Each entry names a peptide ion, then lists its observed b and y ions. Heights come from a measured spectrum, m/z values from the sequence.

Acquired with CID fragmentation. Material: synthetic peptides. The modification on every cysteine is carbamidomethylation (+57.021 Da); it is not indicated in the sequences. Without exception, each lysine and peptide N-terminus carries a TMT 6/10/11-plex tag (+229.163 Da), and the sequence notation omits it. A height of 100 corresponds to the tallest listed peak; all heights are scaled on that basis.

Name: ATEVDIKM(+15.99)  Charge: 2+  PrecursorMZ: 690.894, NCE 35
531.298	25	b3+
608.371	88	b7++
630.366	12	b4+
636.395	62	y3+
745.393	100	b5+
850.491	12	y5+

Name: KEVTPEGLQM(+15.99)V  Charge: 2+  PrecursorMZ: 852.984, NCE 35
265.122	2	y2+
393.180	2	y3+
507.323	1	b5++
563.286	6	y5+
571.845	18	b6++
587.428	5	b1+
600.355	10	b7++
656.897	23	b8++
716.471	7	b2+
720.927	100	b9++
789.381	33	y7+
794.444	54	b10++
815.539	15	b3+
890.429	6	y8+
916.587	43	b4+
989.497	1	y9+
1142.682	17	b6+
1199.704	5	b7+
1312.788	17	b8+
1440.846	8	b9+

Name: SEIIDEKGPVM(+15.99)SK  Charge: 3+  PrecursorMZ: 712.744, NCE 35
446.245	14	b2+
610.343	14	y3+
637.374	29	b7++
665.885	43	b8++
675.397	86	y8++
763.945	14	b10++
787.440	100	b5+
916.482	14	b6+

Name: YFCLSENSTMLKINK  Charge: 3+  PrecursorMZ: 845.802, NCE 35
376.276	16	y1+
393.234	5	b1+
480.834	3	y4++
490.319	8	y2+
537.376	3	y5++
540.302	3	b2+
602.896	5	y6++
603.403	11	y3+
653.420	3	y7++
696.936	2	y8++
700.333	11	b3+
753.958	9	y9++
813.417	100	b4+
818.479	8	y10++
861.995	5	y11++
900.449	6	b5+
918.537	5	y12++
960.661	7	y4+
967.002	19	b12++
998.552	10	y13++
1023.544	10	b13++
1029.491	5	b6+
1072.086	8	y14++
1073.745	6	y5+
1080.565	10	b14++
1143.534	3	b7+
1204.785	3	y6+
1230.566	2	b8+
1305.833	1	y7+
1331.614	2	b9+
1462.654	2	b10+
1575.739	2	b11+

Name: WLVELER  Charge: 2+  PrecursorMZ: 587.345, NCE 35
175.119	19	y1+
304.162	2	y2+
379.724	1	y6++
416.250	30	b1+
417.246	65	y3+
529.334	31	b2+
546.288	7	y4+
628.402	34	b3+
645.357	19	y5+
757.445	100	b4+
758.441	85	y6+
870.529	32	b5+
999.571	61	b6+

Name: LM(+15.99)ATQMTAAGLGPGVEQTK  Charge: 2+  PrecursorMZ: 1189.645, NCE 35
376.276	2	y1+
477.323	1	y2+
490.290	2	b2+
605.382	6	y3+
734.425	3	y4+
790.433	2	b5+
833.493	1	y5+
890.514	1	y6+
921.474	3	b6+
987.567	12	y7+
1022.521	3	b7+
1044.589	18	y8+
1093.558	4	b8+
1157.673	100	y9+
1164.595	9	b9+
1214.694	11	y10+
1221.617	4	b10+
1285.731	8	y11+
1334.701	10	b11+
1356.768	5	y12+
1391.722	6	b12+
1457.816	4	y13+
1588.857	2	y14+
1644.865	2	b15+
1716.915	1	y15+
1773.908	1	b16+
1817.963	1	y16+

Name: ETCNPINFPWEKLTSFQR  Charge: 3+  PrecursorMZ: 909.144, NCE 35
303.178	2	y2+
359.213	13	b1+
376.208	6	y6++
450.246	12	y3+
460.260	12	b2+
537.278	12	y4+
554.837	40	y7++
619.359	8	y8++
620.291	21	b3+
638.326	15	y5+
712.398	6	y9++
734.334	100	b4+
751.410	17	y6+
760.925	71	y10++
831.387	8	b5+
834.459	31	y11++
891.480	35	y12++
944.471	23	b6+
948.022	4	y13++
988.011	37	b12++
996.549	71	y14++
1044.553	23	b13++
1053.570	10	y15++
1058.514	48	b7+
1095.077	13	b14++
1108.668	17	y7+
1133.586	17	y16++
1138.593	8	b15++
1184.109	38	y17++
1205.582	52	b8+
1212.127	10	b16++
1237.710	10	y8+
1276.156	69	b17++
1423.790	13	y9+
1488.714	4	b10+
1520.842	54	y10+
1617.757	10	b11+
1667.911	12	y11+
1781.954	15	y12+
1992.090	2	y14+

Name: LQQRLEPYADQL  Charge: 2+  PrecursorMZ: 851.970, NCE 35
343.254	2	b1+
471.313	1	b2+
499.303	7	b6++
547.830	1	b7++
629.361	5	b8++
664.880	5	b9++
706.341	9	y6+
722.393	100	b10++
755.473	2	b4+
786.423	22	b11++
835.383	3	y7+
868.557	2	b5+
997.599	18	b6+
1257.715	1	b8+
1328.752	1	b9+
1360.686	1	y11+
1443.779	1	b10+